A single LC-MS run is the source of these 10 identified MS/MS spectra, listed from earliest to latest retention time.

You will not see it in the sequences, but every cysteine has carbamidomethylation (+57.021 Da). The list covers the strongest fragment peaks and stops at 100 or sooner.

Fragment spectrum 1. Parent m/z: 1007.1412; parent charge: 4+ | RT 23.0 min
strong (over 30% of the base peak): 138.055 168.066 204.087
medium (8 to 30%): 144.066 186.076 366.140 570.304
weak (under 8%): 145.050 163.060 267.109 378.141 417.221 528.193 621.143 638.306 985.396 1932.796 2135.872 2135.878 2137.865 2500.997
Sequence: HEEGHMLNCTCFGQGR with an N-glycan of about 2093 Da, composition not settled [very likely]
Fragment assignments: y4 = 417.221; y8 = 985.396; b2 = 267.109; b3-18 = 378.141; oxonium HexNAc fragment = 138.055; oxonium HexNAc fragment = 144.066; oxonium HexNAc-2H2O = 168.066; oxonium HexNAc-H2O = 186.076; oxonium HexNAc = 204.087; oxonium HexHexNAc = 366.140; oxonium Hex2HexNAc = 528.193; Y0 = 1932.796; Y1 = 2135.872; Y3 = 2500.997

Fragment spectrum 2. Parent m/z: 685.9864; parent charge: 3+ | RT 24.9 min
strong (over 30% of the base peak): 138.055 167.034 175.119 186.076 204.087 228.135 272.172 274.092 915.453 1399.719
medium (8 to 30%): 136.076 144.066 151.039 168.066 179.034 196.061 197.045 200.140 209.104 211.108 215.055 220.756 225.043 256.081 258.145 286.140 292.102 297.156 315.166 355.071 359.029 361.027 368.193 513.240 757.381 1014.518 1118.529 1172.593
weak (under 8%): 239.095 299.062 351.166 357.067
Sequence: VQSAVGTGPTTEPR plus O-linked sugar of composition HexNAc1Hex1NeuAc1 (+656.228 Da), site not determined [very likely]
Fragment assignments: y1 = 175.119; y2 = 272.172; y7 = 757.381; y9 = 915.453; y10 = 1014.518; y12 = 1172.593; b2 = 228.135; b3 = 315.166; b2-17 = 211.108; b3-18 = 297.156; b4-18 = 368.193; a2 = 200.140; oxonium HexNAc fragment = 138.055; oxonium HexNAc fragment = 144.066; oxonium HexNAc-2H2O = 168.066; oxonium HexNAc-H2O = 186.076; oxonium HexNAc = 204.087; oxonium NeuAc-H2O = 274.092; oxonium NeuAc = 292.102; Y0 = 1399.719; internal-SAV = 258.145

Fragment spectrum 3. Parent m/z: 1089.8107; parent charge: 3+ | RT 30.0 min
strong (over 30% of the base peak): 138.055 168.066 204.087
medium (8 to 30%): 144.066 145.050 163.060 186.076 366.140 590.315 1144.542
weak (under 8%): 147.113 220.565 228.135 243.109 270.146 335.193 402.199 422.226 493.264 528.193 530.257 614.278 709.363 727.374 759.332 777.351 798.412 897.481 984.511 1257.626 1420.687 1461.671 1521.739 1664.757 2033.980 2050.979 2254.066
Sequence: SSLN[Glycan:HexNAc2Hex5]QTYICSVAHPASSTK [very likely]
Molecular formula: C132H215N27O66S
Theoretical neutral mass: 3266.4018 Da
Fragment assignments: y1 = 147.113; y3 = 335.193; y4 = 422.226; y5 = 493.264; y6 = 590.315; y7 = 727.374; y8 = 798.412; y9 = 897.481; y10 = 984.511; y11 = 1144.542; y12 = 1257.626; y13 = 1420.687; y14 = 1521.739; b4 = 402.199; b5 = 530.257; b13 = 1461.671; y7-18 = 709.363; b3-18 = 270.146; b6-17 = 614.278; oxonium HexNAc fragment = 138.055; oxonium HexNAc fragment = 144.066; oxonium HexNAc-2H2O = 168.066; oxonium HexNAc-H2O = 186.076; oxonium HexNAc = 204.087; oxonium HexHexNAc = 366.140; oxonium Hex2HexNAc = 528.193; Y0 = 2050.979; Y1 = 2254.066; internal-LN = 228.135; internal-NQ = 243.109

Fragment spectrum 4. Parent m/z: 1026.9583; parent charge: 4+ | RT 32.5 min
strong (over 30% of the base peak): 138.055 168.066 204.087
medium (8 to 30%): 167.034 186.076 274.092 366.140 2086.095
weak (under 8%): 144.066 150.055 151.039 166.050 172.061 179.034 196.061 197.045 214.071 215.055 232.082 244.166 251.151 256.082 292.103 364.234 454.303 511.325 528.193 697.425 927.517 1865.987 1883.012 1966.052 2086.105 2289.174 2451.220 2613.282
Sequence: LHINHNNLTESVGPLPK plus an N-glycan near 2222 Da; its composition is open [very likely]
Fragment assignments: y2 = 244.166; y4 = 454.303; y5 = 511.325; y7 = 697.425; y9 = 927.517; b2 = 251.151; b3 = 364.234; oxonium HexNAc fragment = 138.055; oxonium HexNAc fragment = 144.066; oxonium HexNAc-2H2O = 168.066; oxonium HexNAc-H2O = 186.076; oxonium HexNAc = 204.087; oxonium NeuAc-H2O = 274.092; oxonium NeuAc = 292.103; oxonium HexHexNAc = 366.140; oxonium Hex2HexNAc = 528.193; Y0 = 1883.012; Y1 = 2086.095; Y2 = 2289.174; Y3 = 2451.220; Y4 = 2613.282

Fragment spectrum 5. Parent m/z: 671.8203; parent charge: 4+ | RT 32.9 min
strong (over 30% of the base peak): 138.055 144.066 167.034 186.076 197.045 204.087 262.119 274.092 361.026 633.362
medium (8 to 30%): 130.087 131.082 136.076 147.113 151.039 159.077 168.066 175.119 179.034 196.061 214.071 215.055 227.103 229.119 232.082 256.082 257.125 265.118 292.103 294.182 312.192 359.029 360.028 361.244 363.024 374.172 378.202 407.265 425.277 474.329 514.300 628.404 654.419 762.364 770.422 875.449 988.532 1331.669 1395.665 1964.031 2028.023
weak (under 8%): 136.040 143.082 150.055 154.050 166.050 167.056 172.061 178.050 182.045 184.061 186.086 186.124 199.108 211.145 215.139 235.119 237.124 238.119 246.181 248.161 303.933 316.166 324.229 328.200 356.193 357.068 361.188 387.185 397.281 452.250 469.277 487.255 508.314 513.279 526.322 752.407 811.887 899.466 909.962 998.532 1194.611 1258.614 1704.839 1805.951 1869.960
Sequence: ASPTRPSSM[Oxidation]VVEHPEFLK + O-linked sugar of composition HexNAc1Hex1NeuAc1 (+656.228 Da) (site open) [very likely]
Fragment assignments: y1 = 147.113; y3 = 407.265; y5 = 633.362; y6 = 770.422; y7 = 899.466; y8 = 998.532; y11 = 1331.669; y16 = 1869.960; b2 = 159.077; b5 = 513.279; b12 = 1258.614; b13 = 1395.665; y1-17 = 130.087; y6-18 = 752.407; y16-64 = 1805.951; b3-18 = 238.119; b12-64 = 1194.611; b16-64 = 1704.839; a2 = 131.082; oxonium HexNAc fragment = 138.055; oxonium HexNAc fragment = 144.066; oxonium HexNAc-2H2O = 168.066; oxonium HexNAc-H2O = 186.076; oxonium HexNAc = 204.087; oxonium NeuAc-H2O = 274.092; oxonium NeuAc = 292.103; Y0 = 2028.023; internal-PT = 199.108; internal-PE = 227.103; internal-VE = 229.119; internal-HP = 235.119; internal-PEF = 374.172; internal-PEFL = 487.255

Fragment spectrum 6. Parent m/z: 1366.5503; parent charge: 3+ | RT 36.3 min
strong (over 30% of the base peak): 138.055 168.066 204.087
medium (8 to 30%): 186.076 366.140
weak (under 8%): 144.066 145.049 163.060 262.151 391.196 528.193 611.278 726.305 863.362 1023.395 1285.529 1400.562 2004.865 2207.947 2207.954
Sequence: LNYTLDYVCHDGYESR carrying about 2093 Da of N-glycan of unsettled composition [very likely]
Fragment assignments: y2 = 262.151; y5 = 611.278; y6 = 726.305; y7 = 863.362; y8 = 1023.395; y10 = 1285.529; y11 = 1400.562; b3 = 391.196; oxonium HexNAc fragment = 138.055; oxonium HexNAc fragment = 144.066; oxonium HexNAc-2H2O = 168.066; oxonium HexNAc-H2O = 186.076; oxonium HexNAc = 204.087; oxonium HexHexNAc = 366.140; oxonium Hex2HexNAc = 528.193; Y0 = 2004.865; Y1 = 2207.954

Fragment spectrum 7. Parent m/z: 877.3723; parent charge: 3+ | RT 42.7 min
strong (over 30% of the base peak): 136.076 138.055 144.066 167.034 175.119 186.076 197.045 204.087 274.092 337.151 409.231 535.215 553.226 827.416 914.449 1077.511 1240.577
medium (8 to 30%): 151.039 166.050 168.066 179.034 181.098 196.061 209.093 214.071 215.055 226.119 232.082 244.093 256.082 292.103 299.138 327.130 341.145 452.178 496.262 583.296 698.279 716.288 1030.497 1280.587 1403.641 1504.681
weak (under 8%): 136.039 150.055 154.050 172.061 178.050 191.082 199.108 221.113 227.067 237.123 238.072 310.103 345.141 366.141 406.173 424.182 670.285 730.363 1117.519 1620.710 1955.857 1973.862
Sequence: EPQDTYYYSPFSSPHR plus O-linked sugar of composition HexNAc1Hex1NeuAc1 (+656.228 Da), site not determined [very likely]
Fragment assignments: y1 = 175.119; y3 = 409.231; y4 = 496.262; y5 = 583.296; y6 = 730.363; y7 = 827.416; y8 = 914.449; y9 = 1077.511; y10 = 1240.577; y11 = 1403.641; y12 = 1504.681; b2-18 = 209.093; b3-18 = 337.151; b4-18 = 452.178; b5-18 = 553.226; b6-18 = 716.288; a2 = 199.108; oxonium HexNAc fragment = 138.055; oxonium HexNAc fragment = 144.066; oxonium HexNAc-2H2O = 168.066; oxonium HexNAc-H2O = 186.076; oxonium HexNAc = 204.087; oxonium NeuAc-H2O = 274.092; oxonium NeuAc = 292.103; oxonium HexHexNAc = 366.141; Y0 = 1973.862; internal-PQ = 226.119; internal-QD = 244.093; internal-QDT-18 = 327.130; internal-PQD = 341.145; internal-QDT = 345.141; immonium Y = 136.076

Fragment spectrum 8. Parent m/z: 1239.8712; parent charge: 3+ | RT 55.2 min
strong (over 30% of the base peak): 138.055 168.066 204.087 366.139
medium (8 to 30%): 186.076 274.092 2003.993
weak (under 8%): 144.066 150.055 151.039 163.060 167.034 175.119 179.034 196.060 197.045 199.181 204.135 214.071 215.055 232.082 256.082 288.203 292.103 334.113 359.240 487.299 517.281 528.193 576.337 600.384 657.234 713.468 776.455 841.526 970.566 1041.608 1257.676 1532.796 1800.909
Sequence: AENQTSEAEQLIQAIR carrying about 1915 Da of N-glycan of unsettled composition, taking the precursor as the M+2 isotope peak [very likely]
Fragment assignments: y1 = 175.119; y2 = 288.203; y3 = 359.240; y4 = 487.299; y5 = 600.384; y6 = 713.468; y7 = 841.526; y8 = 970.566; y9 = 1041.608; y11 = 1257.676; oxonium HexNAc fragment = 138.055; oxonium HexNAc fragment = 144.066; oxonium HexNAc-2H2O = 168.066; oxonium HexNAc-H2O = 186.076; oxonium HexNAc = 204.087; oxonium HexHexNAc = 366.139; oxonium Hex2HexNAc = 528.193; Y0 = 1800.909; Y1 = 2003.993

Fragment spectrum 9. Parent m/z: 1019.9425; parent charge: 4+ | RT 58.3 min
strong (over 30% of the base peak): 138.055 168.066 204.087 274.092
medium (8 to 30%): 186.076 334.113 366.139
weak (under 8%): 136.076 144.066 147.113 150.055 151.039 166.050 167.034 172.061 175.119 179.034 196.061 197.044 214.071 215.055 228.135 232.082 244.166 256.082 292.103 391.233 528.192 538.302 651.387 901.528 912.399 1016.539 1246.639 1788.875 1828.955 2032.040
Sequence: VQGAN[Glycan:HexNAc5Hex4NeuAc2]LTEDHILFFPK via the M+2 peak [very likely]
Molecular formula: C171H268N28O85
Theoretical neutral mass: 4073.7509 Da
Fragment assignments: y1 = 147.113; y2 = 244.166; y3 = 391.233; y4 = 538.302; y5 = 651.387; y7 = 901.528; y10 = 1246.639; b2 = 228.135; oxonium HexNAc fragment = 138.055; oxonium HexNAc fragment = 144.066; oxonium HexNAc-2H2O = 168.066; oxonium HexNAc-H2O = 186.076; oxonium HexNAc = 204.087; oxonium NeuAc-H2O = 274.092; oxonium NeuAc = 292.103; oxonium HexHexNAc = 366.139; oxonium Hex2HexNAc = 528.192; Y0 = 1828.955; Y1 = 2032.040

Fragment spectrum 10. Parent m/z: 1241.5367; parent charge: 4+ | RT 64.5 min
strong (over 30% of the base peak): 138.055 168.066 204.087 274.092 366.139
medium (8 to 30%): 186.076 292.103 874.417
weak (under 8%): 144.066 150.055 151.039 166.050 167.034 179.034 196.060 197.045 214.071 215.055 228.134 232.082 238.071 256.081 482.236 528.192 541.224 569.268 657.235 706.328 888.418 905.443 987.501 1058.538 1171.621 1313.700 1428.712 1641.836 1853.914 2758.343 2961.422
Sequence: N[Glycan:HexNAc4Hex5NeuAc2]ISEGFSGIPDNVDAALALPAHSYSGR [very likely]
Molecular formula: C204H320N40O102
Theoretical neutral mass: 4962.1083 Da
Fragment assignments: y4 = 482.236; y5 = 569.268; y6 = 706.328; y8 = 874.417; y9 = 987.501; y10 = 1058.538; y11 = 1171.621; y13 = 1313.700; y14 = 1428.712; y16 = 1641.836; y18 = 1853.914; b2 = 228.134; b9 = 905.443; b9-17 = 888.418; oxonium HexNAc fragment = 138.055; oxonium HexNAc fragment = 144.066; oxonium HexNAc-2H2O = 168.066; oxonium HexNAc-H2O = 186.076; oxonium HexNAc = 204.087; oxonium NeuAc-H2O = 274.092; oxonium NeuAc = 292.103; oxonium HexHexNAc = 366.139; oxonium Hex2HexNAc = 528.192; oxonium HexHexNAcNeuAc = 657.235; Y0 = 2758.343; Y1 = 2961.422; internal-PDNVD = 541.224

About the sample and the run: The sample comes from Equus caballus. Synovial fluid treated with hyaluronidase, low-abundance proteins enriched with ProteoMiner beads, on-bead trypsin digestion with RapiGest; nano-LC C18 2 h gradient, Q Exactive HF positive DDA top12 HCD; Progenesis QI label-free quantification. The sample: material: synovial fluid; health: healthy; collection: post mortem, abattoir; extract: ProteoMiner low-abundance protein enrichment, on-bead tryptic digest. Enzyme: trypsin.